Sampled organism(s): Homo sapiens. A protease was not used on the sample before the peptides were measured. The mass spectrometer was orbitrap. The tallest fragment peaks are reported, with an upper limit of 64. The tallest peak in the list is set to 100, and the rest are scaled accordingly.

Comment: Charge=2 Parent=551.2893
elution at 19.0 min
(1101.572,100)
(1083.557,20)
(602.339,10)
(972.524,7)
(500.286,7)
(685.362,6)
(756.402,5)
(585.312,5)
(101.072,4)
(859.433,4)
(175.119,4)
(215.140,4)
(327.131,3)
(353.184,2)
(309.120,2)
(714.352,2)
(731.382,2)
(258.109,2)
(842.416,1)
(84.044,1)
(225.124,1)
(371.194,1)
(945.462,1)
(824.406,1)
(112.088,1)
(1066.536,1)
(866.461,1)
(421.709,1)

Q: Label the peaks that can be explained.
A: y1+ +R = 175.119; y5+ = 602.339; y6+ +E = 731.382; y7+ +Q = 859.433; y8+ +I = 972.524; b3+ +EIQ = 371.194; y5-NH3+ = 585.312; y6-NH3+ = 714.352; y7-NH3+ = 842.416; y7-NH3++ = 421.709; b2-H2O+ = 225.124; b3-H2O+ = 353.184; a2+ = 215.140; parent+ = 1101.572; Imm-E-H2O = 84.044; Imm-Q = 101.072; Imm-R-NH3 = 112.088

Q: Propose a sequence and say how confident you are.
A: EIQEPSSRR [99%]

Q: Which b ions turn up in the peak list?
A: b3.

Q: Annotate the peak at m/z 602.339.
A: Ion y5+ is the peak at m/z 602.339: the last 5 residues (PSSRR), charge 1+.

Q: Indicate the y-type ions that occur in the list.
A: y1, y5, y6, y7 and y8.

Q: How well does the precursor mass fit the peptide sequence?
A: That is an error of +6.0 ppm, since the calculated m/z is 551.2860.